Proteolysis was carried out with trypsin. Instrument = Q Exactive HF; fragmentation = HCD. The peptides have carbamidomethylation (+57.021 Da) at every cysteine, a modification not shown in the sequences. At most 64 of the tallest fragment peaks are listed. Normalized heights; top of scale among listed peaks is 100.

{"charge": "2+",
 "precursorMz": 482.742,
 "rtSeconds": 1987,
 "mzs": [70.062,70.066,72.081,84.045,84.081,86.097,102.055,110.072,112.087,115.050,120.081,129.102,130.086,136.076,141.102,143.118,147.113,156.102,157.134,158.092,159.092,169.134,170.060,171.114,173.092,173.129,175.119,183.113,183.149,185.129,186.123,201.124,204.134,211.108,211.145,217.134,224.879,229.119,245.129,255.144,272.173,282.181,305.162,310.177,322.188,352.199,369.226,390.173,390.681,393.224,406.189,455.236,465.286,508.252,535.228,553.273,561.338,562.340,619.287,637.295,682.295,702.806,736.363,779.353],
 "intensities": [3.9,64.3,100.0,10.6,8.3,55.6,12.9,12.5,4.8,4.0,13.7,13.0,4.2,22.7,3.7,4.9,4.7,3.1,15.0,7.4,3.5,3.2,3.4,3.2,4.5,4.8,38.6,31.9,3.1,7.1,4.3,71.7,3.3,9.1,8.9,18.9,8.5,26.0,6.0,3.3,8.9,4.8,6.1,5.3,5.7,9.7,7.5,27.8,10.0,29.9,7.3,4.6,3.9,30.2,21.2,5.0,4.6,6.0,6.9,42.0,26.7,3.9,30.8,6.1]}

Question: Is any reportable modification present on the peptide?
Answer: No modifications to list.

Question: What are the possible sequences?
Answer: EVVEDAFR [99%]

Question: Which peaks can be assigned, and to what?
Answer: y_1 (175.12) | y_2 (322.19) | y_3 (393.22) | y_4 (508.25) | y_5 (637.30) | y_6 (736.36) | b_2 (229.12) | y_1-NH3 (158.09) | y_2-NH3 (305.16) | y_5-H2O (619.29) | b_2-H2O (211.11) | b_3-H2O (310.18) | a_1 (102.06) | a_2 (201.12) | immonium V (72.08) | immonium E-H2O (84.05) | immonium R-NH3 (112.09) | immonium F (120.08)